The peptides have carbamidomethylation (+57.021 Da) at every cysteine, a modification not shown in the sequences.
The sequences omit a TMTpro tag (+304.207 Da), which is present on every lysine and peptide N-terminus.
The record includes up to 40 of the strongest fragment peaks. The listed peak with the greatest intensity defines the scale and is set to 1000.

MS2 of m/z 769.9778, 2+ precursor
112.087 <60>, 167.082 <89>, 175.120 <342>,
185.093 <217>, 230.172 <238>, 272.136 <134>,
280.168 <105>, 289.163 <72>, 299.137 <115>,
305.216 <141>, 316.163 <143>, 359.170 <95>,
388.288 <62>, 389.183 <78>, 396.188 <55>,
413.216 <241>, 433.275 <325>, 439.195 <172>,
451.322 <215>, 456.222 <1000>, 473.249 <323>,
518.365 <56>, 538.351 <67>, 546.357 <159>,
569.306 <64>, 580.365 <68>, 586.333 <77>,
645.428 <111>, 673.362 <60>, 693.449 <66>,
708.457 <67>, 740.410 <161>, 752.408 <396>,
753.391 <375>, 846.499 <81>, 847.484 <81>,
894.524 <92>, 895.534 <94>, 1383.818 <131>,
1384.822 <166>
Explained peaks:
451.322 → y_1+ +K
580.365 → y_2+ +E
693.449 → y_3+ +L
894.524 → y_5+ +SN
433.275 → b_1+ +Q
546.357 → b_2+ +I
645.428 → b_3+ +V
846.499 → b_5+ +SN
518.365 → a_2+
305.216 → tag ion
895.534 → y_5+ 13C
Sequence: QIVSNLEK (tentative); QLVSNLEK (tentative)

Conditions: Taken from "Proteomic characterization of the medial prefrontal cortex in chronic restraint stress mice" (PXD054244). Taxon: Mus musculus. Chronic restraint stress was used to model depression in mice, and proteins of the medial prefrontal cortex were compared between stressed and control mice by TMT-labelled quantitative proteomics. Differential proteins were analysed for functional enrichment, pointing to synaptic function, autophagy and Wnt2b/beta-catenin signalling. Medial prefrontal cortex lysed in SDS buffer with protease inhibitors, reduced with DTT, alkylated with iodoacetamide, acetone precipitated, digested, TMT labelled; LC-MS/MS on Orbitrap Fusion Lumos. Recorded for this sample: material: medial prefrontal cortex. The proteins underwent trypsin digestion. The peptides were measured on Orbitrap Fusion Lumos.